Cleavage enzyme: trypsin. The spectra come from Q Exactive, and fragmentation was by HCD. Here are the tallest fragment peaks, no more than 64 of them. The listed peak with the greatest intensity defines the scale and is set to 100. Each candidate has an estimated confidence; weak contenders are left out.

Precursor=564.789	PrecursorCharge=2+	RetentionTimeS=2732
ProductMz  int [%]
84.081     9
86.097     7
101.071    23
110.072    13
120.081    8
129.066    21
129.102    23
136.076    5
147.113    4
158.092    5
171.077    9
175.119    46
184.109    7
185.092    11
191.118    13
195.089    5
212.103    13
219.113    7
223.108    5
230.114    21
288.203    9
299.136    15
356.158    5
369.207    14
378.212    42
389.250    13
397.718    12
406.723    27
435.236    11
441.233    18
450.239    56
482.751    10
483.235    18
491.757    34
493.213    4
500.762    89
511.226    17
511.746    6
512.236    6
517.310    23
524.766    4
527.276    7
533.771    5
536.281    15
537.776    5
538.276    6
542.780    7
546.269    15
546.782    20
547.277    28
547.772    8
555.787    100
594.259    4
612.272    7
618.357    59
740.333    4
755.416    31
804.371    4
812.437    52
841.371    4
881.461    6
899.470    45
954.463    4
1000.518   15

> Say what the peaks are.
{"y1": 175.119, "y2": 288.203, "y3": 389.250, "y4": 517.310, "y5": 618.357, "y6": 755.416, "y6^2+": 378.212, "y7": 812.437, "y7^2+": 406.723, "y8": 899.470, "y8^2+": 450.239, "y9": 1000.518, "y9^2+": 500.762, "y10^2+": 536.281, "b2": 129.066, "b3": 230.114, "b6": 511.226, "b7": 612.272, "b8": 740.333, "b10": 954.463, "y1-NH3": 158.092, "y6-H2O^2+": 369.207, "y7-H2O^2+": 397.718, "y8-H2O": 881.461, "y8-H2O^2+": 441.233, "y9-H2O^2+": 491.757, "y10-H2O^2+": 527.276, "b3-H2O": 212.103, "b4-H2O": 299.136, "b5-H2O": 356.158, "b6-H2O": 493.213, "b7-H2O": 594.259, "a2": 101.071, "a6": 483.235, "prec-H2O^2+": 555.787, "internal GH": 195.089, "immonium L/I": 86.097, "immonium H": 110.072}

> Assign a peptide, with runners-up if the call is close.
{"GATSGHTQTLR": 0.90}

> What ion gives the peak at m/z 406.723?
The ion at m/z 406.723 is y7^2+, corresponding to the last 7 residues (GHTQTLR), charge 2+.

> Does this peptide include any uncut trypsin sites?
No site was missed.

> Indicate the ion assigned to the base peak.
m/z 555.787 is due to prec-H2O^2+, that is, the whole peptide after loss of water.